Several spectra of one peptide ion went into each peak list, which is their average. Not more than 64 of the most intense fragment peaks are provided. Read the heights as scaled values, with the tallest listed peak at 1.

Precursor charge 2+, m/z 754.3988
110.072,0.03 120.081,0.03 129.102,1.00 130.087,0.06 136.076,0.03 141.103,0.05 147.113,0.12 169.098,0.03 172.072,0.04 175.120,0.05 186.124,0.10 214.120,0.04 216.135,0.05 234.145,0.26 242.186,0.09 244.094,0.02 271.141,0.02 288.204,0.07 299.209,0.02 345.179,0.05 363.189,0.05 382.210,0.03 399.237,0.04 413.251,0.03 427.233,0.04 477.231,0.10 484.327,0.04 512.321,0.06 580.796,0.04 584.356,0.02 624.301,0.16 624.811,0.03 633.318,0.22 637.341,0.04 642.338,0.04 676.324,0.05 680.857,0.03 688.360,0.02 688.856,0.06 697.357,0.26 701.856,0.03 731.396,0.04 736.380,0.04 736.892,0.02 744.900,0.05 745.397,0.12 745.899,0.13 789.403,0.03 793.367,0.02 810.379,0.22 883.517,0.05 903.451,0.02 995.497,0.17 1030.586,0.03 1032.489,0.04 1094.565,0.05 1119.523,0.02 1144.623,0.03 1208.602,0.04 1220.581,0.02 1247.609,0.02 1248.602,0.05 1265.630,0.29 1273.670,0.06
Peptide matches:
1. IKGNVK(cm)WFNESK - 99%
PTMs: carboxymethylation on K6
Backbone bonds with an ion: 10 of 11
Protein: Cold shock-like protein CspE (cspE, P0A972)
Protein positions: 4-15
Fragment assignments:
  147.113 y1
  234.145 y2
  363.189 y3
  477.231 y4
  624.301 y5
  810.379 y6
  242.186 b2
  299.209 b3
  413.251 b4
  512.321 b5
  129.102 y1-H2O
  130.087 y1-NH3
  216.135 y2-H2O
  345.179 y3-H2O
  1248.602 y10-H2O
  624.811 y10-H2O^2
  688.856 y11-H2O^2
  484.327 a5
  745.397 precursor-H2O^2
  271.141 GNV internal
  399.237 KGNV internal
  120.081 imm. F
  745.899 precursor-H2O^2+i

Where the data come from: Sample species: Escherichia coli. Fragmentation type: HCD.